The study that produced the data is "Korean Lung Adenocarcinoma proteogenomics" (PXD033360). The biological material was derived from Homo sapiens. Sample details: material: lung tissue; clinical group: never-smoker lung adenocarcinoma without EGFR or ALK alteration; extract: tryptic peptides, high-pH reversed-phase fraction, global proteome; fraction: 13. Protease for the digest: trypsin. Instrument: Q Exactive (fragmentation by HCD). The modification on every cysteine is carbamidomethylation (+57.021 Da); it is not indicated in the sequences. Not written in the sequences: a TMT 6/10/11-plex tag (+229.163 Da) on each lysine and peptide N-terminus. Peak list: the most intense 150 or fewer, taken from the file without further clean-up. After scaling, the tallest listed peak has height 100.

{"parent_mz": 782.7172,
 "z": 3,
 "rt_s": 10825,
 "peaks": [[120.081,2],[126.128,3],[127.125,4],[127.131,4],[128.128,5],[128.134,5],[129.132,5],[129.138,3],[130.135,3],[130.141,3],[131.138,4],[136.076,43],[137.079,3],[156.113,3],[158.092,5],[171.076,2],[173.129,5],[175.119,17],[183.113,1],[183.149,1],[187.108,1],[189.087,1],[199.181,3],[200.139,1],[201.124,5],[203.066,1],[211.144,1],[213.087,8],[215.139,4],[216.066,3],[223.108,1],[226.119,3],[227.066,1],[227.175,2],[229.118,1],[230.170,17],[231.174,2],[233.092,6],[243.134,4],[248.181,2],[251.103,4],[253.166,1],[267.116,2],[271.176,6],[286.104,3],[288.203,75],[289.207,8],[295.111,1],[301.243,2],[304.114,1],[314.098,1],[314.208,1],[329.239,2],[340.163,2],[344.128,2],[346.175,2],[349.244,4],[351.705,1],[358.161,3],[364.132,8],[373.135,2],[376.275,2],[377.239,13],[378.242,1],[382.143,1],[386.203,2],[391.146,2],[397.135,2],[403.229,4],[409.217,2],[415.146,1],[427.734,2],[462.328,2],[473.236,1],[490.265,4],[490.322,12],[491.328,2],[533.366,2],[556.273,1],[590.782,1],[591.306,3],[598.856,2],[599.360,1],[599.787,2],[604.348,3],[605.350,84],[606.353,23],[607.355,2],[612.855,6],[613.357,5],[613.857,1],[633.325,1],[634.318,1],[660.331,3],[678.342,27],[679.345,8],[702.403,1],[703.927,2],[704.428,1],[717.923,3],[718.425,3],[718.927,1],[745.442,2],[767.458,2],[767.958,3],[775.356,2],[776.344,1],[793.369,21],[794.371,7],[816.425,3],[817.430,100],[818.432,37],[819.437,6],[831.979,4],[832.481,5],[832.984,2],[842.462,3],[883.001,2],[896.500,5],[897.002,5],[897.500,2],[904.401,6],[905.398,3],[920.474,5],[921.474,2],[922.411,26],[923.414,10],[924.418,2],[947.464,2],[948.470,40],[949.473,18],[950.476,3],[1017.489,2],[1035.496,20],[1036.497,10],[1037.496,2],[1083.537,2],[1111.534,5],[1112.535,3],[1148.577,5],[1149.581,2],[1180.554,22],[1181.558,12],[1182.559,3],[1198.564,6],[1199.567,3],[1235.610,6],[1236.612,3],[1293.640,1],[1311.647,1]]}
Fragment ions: y1+ = 175.119, y2+ = 288.203, y3+ = 403.229, y4+ = 490.265, y5+ = 591.306, y6+ = 678.342, y7+ = 793.369, y8+ = 922.411, y9+ = 1035.496, y10+ = 1148.577, y11+ = 1235.610, b1+ = 377.239, b2+ = 490.322, b3+ = 605.350, b4+ = 702.403, b5+ = 817.430, b6+ = 948.470, b7+ = 1111.534, b8+ = 1198.564, b9+ = 1311.647, y1-NH3+ = 158.092, y2-NH3+ = 271.176, y3-NH3+ = 386.203, y4-NH3+ = 473.236, y6-H2O+ = 660.331, y7-H2O+ = 775.356, y7-NH3+ = 776.344, y8-H2O+ = 904.401, y9-H2O+ = 1017.489, b8-H2O+ = 1180.554, b9-H2O+ = 1293.640, a1+ = 349.244, a2+ = 462.328, a6+ = 920.474, a7+ = 1083.537, internal ST-H2O = 171.076, internal SL-CO = 173.129, internal SL-H2O = 183.113, internal ST = 189.087, internal LL-CO = 199.181, internal SL = 201.124, internal DS = 203.066, internal DP = 213.087, internal LE-CO = 215.139, internal YS-CO = 223.108, internal LL = 227.175, internal LD = 229.118, internal YS-H2O = 233.092, internal LE = 243.134, internal YS = 251.103, internal MY-CO = 267.116, internal DST-H2O = 286.104, internal MY = 295.111, internal DST = 304.114, internal SLL = 314.208, internal PDM = 344.128, internal LED = 358.161, internal MYS-H2O = 364.132, internal MYS = 382.143, internal DSTS = 391.146, imm. F = 120.081, imm. Y = 136.076, intact tag = 230.170, reporter ion = 126.128, reporter ion = 127.125, reporter ion = 127.131, reporter ion = 128.128, reporter ion = 128.134, reporter ion = 129.132, reporter ion = 129.138, reporter ion = 130.135, reporter ion = 130.141, reporter ion = 131.138, imm. Y isotope = 137.079, intact tag isotope = 231.174, y2+ isotope = 289.207, b1+ isotope = 378.242, b2+ isotope = 491.328, b3+ isotope = 606.353, b3+ 2nd isotope = 607.355, y6+ isotope = 679.345, y7+ isotope = 794.371, b5+ isotope = 818.432, b5+ 2nd isotope = 819.437, y8-H2O+ isotope = 905.398, a6+ isotope = 921.474, y8+ isotope = 923.414, y8+ 2nd isotope = 924.418, b6+ isotope = 949.473, b6+ 2nd isotope = 950.476, y9+ isotope = 1036.497, y9+ 2nd isotope = 1037.496, b7+ isotope = 1112.535, y10+ isotope = 1149.581, b8-H2O+ isotope = 1181.558, b8-H2O+ 2nd isotope = 1182.559, b8+ isotope = 1199.567, y11+ isotope = 1236.612
ID: FLDPDMYSLLEDSTSDLR, very high, 99%
Elemental formula: C100[13C]4H161N22[15N]O36S
Calculated monoisotopic mass: 2345.1300 Da
Precursor mass error: -0.1 ppm
Cleavages seen: 17 of 17
From protein: GPN-loop GTPase 3 (GPN3, Q9UHW5)
Position in protein: 190-207
Order not fixed by the main ion series: none